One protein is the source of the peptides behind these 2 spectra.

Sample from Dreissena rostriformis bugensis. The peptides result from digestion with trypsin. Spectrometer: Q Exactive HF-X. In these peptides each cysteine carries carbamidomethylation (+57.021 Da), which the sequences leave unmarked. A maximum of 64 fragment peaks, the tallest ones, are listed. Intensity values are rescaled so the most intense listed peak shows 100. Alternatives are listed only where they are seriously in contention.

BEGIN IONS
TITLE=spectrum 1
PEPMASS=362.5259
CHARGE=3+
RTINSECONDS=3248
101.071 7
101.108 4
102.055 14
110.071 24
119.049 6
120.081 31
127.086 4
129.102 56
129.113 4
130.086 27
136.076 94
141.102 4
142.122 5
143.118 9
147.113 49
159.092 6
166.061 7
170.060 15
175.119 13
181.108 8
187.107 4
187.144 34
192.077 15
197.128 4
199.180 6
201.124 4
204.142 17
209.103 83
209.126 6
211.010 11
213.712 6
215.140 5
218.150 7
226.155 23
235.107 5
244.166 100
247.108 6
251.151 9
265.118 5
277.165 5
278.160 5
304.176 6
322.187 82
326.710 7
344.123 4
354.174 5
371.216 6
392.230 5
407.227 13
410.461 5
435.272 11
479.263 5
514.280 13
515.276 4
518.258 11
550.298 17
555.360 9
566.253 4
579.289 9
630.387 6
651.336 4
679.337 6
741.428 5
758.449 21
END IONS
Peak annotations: y2+ at 244.17, immonium Y at 136.08, b2+ at 209.10, b3+ at 322.19, y1-H2O+ at 129.10, y1+ at 147.11, y1-NH3+ at 130.09, immonium H at 110.07, y2-H2O+ at 226.16, b5+ at 550.30, immonium E at 102.06, y3+ at 407.23, y4-H2O+ at 518.26, b4+ at 435.27, internal-HL at 251.15, a2+ at 181.11, b6+ at 679.34, b3-H2O+ at 304.18, internal-HLLD at 479.26, immonium K at 101.11
Putative IDs:
1) AHLLDEYPK (almost certain)

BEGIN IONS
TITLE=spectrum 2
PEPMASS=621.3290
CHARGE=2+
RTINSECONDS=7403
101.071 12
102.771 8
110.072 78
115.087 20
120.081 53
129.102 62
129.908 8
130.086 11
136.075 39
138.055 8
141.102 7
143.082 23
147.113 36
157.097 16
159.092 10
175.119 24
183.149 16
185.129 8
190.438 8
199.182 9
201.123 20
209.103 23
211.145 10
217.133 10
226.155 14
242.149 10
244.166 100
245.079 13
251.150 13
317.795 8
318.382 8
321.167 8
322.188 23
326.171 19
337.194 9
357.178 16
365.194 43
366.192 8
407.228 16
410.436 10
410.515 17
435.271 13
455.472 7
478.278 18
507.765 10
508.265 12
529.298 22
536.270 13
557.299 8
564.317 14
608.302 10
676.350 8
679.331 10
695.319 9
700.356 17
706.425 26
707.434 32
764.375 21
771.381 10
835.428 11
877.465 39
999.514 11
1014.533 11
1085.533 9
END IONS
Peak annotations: y2+ at 244.17, immonium H at 110.07, a1+ at 129.10, b3+ at 365.19, y7+ at 877.47, immonium Y at 136.08, y1+ at 147.11, internal-AH at 209.10, internal-AHL at 322.19, y6+ at 764.38, b4+ at 478.28, y3+ at 407.23, b1+ at 157.10, y2-H2O+ at 226.16, y4+ at 536.27, internal-HL at 251.15, internal-AHLL at 435.27, internal-DE at 245.08, y8++ iso1 at 508.27, y1-NH3+ at 130.09, b7+ at 835.43, y8+ at 1014.53, y8++ at 507.77, a3+ at 337.19
Putative IDs:
1) [Carbamyl]-IAHLLDEYPK (highly likely)

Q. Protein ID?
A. Large ribosomal subunit protein uL10 (DPMN_072991, A0A9D4HD77, Dreissena polymorpha).

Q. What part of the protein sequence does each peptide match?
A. IAHLLDEYPK (17-26), AHLLDEYPK (18-26).

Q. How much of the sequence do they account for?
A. 13% of the sequence (10 out of 77 residues).